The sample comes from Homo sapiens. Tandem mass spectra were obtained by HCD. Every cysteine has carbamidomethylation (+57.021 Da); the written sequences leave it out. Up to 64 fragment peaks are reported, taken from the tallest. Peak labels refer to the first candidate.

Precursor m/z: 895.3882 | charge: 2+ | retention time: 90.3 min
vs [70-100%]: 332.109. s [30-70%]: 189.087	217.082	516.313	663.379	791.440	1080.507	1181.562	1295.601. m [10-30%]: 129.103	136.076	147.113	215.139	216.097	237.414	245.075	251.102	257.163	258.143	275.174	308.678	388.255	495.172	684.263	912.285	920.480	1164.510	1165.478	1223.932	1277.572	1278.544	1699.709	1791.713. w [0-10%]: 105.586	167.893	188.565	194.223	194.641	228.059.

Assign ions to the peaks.
mz,ion
147.113,y1 +K
275.174,y2 +Q
388.255,y3 +L
516.313,y5 +GA
663.379,y6 +F
791.440,y8 +GA
920.480,y9 +E
1080.507,y10 +C
1181.562,y11 +T
1295.601,y12 +N
217.082,b2 +SE
332.109,b3 +D
495.172,b4 +Y
129.103,y1-H2O
257.163,y2-H2O
258.143,y2-NH3
189.087,a2
216.097,int(NT)
245.075,int(ED)
136.076,Y immonium

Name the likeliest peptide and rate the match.
1. SEDYNTCEGAFGALQK: 0.99